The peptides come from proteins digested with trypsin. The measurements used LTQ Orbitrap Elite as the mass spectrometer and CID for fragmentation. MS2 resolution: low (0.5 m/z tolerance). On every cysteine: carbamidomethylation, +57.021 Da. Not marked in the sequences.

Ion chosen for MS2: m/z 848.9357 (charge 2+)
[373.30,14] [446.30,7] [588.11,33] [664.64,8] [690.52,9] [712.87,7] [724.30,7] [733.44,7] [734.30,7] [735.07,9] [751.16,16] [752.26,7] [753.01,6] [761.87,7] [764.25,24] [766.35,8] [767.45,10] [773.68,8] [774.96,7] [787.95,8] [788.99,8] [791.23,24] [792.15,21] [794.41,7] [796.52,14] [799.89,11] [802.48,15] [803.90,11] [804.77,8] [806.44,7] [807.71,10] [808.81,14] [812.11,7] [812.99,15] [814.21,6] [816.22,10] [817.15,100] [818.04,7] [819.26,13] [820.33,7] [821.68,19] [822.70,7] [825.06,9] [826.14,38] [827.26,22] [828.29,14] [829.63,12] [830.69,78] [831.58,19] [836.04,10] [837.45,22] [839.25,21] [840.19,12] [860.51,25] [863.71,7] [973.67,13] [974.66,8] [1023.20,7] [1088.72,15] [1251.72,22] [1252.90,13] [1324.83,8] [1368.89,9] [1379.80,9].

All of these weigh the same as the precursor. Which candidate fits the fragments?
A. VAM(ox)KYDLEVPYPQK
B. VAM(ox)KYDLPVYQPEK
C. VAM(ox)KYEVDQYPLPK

Final answer: B, VAM(ox)KYDLPVYQPEK.

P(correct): 0.99
Fragment assignments:
m/z 860.51: y7
m/z 764.25: y12++
m/z 1251.72: y10
m/z 837.45: b7
m/z 1088.72: y9
m/z 373.30: y3
m/z 973.67: y8
m/z 1252.90: y10 isotope
m/z 690.52: y11++
m/z 1379.80: y11
m/z 974.66: y8 isotope
m/z 1324.83: b11
m/z 724.30: b6
m/z 446.30: b4